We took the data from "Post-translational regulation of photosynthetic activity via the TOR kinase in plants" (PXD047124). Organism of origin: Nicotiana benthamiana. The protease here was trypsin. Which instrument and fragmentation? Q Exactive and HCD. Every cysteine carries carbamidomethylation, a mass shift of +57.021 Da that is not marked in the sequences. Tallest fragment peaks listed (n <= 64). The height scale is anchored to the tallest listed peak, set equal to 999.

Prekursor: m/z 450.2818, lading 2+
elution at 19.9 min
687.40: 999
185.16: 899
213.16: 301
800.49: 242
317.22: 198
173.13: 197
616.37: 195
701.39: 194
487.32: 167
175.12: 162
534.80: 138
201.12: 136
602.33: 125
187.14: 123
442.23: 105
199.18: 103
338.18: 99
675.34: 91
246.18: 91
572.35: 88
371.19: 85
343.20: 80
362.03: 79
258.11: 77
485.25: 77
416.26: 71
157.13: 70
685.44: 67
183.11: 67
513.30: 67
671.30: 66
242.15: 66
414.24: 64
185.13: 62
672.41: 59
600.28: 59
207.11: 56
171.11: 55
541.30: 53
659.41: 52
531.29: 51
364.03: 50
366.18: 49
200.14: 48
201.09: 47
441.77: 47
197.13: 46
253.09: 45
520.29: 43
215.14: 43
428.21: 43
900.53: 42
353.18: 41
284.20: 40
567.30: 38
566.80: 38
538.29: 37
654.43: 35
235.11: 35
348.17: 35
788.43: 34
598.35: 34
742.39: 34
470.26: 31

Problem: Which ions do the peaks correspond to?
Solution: {"246.18": "y2", "317.22": "y3", "487.32": "y5", "616.37": "y6", "687.40": "y7", "800.49": "y8", "213.16": "b2", "284.20": "b3", "470.26": "b5", "598.35": "y6-H2O", "185.16": "a2", "171.11": "int(GI)", "201.09": "int(AE)", "242.15": "int(GIA)", "258.11": "int(AEG)", "371.19": "int(LAEG)"}

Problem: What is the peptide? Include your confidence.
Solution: VLAEGIAVK (confidence 99%)

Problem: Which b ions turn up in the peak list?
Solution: b2, b3 and b5.

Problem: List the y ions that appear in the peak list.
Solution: y2, y3, y5, y6, y7 and y8.

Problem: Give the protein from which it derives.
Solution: Glyoxysomal fatty acid beta-oxidation multifunctional protein MFP-a (LOC104220198, A0A1U7VWJ8, Nicotiana sylvestris), residues 642 to 650 (shared; other genes: 3).

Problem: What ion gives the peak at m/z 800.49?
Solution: The identity of the m/z 800.49 peak is y8: the last 8 residues (LAEGIAVK), charge 1+.